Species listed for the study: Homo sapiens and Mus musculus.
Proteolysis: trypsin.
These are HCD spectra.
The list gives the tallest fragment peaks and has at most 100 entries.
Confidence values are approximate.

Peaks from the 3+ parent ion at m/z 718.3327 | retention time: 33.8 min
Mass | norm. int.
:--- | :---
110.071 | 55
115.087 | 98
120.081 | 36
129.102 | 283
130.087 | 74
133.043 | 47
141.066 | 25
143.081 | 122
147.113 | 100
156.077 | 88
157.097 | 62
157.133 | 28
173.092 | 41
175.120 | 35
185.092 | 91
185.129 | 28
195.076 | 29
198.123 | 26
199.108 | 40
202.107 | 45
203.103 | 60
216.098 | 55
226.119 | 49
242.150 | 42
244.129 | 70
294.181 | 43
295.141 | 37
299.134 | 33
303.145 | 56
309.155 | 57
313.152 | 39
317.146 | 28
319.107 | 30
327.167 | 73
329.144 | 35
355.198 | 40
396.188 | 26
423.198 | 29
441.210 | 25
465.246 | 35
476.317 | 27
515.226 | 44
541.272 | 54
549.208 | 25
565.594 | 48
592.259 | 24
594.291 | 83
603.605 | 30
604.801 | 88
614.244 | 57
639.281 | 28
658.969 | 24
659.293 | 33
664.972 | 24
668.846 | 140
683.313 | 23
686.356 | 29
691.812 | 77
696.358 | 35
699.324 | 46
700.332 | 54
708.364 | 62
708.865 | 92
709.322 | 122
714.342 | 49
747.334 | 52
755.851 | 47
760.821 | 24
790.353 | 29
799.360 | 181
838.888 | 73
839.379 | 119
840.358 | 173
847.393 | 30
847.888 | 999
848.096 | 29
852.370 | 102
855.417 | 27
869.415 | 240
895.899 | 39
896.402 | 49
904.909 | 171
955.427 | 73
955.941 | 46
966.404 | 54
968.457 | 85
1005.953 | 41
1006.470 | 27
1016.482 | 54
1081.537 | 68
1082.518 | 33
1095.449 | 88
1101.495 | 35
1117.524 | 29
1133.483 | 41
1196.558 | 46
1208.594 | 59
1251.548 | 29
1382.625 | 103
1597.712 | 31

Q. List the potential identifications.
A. AATTNPSQGEDLKMDEGNFK, probability 0.99

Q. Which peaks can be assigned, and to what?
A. y1 = 147.11, y2 = 294.18, y4 = 465.25, y5 = 594.29, y6 = 709.32, y7 = 840.36, y8 = 968.46, y9 = 1081.54, y9^2 = 541.27, y10 = 1196.56, y12 = 1382.63, y12^2 = 691.81, y13^2 = 755.85, y14 = 1597.71, y14^2 = 799.36, y15^2 = 847.89, y16^2 = 904.91, y17^2 = 955.43, y18^2 = 1005.95, b2 = 143.08, b3 = 244.13, y1-H2O = 129.10, y1-NH3 = 130.09, y12-NH3^2 = 683.31, y13-NH3^2 = 747.33, y14-H2O^2 = 790.35, y15-H2O^2 = 838.89, y15-NH3^2 = 839.38, y16-H2O^2 = 895.90, y16-NH3^2 = 896.40, b3-H2O = 226.12, b4-H2O = 327.17, b5-H2O = 441.21, a2 = 115.09, int(PS-CO) = 157.10, int(AT) = 173.09, int(PS) = 185.09, int(TT) = 203.10, int(TN) = 216.10, int(TNP-H2O) = 295.14, int(NPS) = 299.13, int(TNP) = 313.15, int(TTN) = 317.15, int(PSQGED) = 614.24, imm F = 120.08

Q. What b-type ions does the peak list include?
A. b2 and b3.

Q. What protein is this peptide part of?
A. Neural cell adhesion molecule 1 (Ncam1, P13595, Mus musculus), residues 1010 to 1029.